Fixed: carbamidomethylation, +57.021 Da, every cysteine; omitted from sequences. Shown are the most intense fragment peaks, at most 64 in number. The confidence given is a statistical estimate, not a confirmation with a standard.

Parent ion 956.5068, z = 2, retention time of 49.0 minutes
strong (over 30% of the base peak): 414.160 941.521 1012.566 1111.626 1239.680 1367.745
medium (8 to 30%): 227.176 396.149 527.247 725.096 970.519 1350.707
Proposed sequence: ESGGTIQGAVAPDLLDQIK
Conf.: 0.90
Close rivals: nothing close
PTMs: none
Intensity explained: 84%
Bonds covered: 5 of 18
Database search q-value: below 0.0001
Source protein: Uncharacterized protein (RAM_44095, A0A9R0P6Z7)
Residues: 234-252
Order not shown by the fragments: E1-I6, G8-A9, P12-K19
Ions assigned: b5-H2O (414.160) | b6-H2O (527.247) | y8 (941.521) | y9 (1012.566) | y10 (1111.626) | y12 (1239.680) | y13-NH3 (1350.707) | y13 (1367.745)

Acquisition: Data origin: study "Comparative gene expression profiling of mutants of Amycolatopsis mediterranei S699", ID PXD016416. The specimen is from Amycolatopsis mediterranei S699. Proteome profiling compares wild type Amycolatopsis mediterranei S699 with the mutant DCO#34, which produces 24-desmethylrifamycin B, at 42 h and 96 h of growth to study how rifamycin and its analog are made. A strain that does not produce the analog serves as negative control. Conditions of this sample: material: cells. Digested with trypsin. What were the spectra measured on? Q Exactive.